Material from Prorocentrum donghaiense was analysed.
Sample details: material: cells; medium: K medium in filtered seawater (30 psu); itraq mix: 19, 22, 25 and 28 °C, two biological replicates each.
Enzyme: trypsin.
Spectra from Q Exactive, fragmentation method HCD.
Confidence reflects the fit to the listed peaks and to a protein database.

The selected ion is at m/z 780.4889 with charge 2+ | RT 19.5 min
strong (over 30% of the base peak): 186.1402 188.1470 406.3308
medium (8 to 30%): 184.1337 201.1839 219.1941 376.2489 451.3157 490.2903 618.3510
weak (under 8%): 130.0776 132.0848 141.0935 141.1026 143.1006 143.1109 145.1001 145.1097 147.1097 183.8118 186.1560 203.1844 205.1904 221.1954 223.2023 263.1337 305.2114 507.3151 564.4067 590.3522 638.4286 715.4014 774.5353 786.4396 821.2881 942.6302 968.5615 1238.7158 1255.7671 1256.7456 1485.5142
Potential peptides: {"[+304.2054]-ANQPAPLLK[+304.2054]": "99%"}
Formula: C57[13C]14H122N18[15N]2O18; Precursor error: -1.5 ppm; Cleavages seen: 7 of 8; Neutral mass: 1558.963 Da; Order not fixed by the main ion series: P6-L7
Labelled peaks: 305.2114: tag ion, 376.2489: b1, 451.3157: y1, 490.2903: b2, 564.4067: y2, 590.3522: a3, 618.3510: b3, 715.4014: b4, 774.5353: y4, 786.4396: b5, 942.6302: y6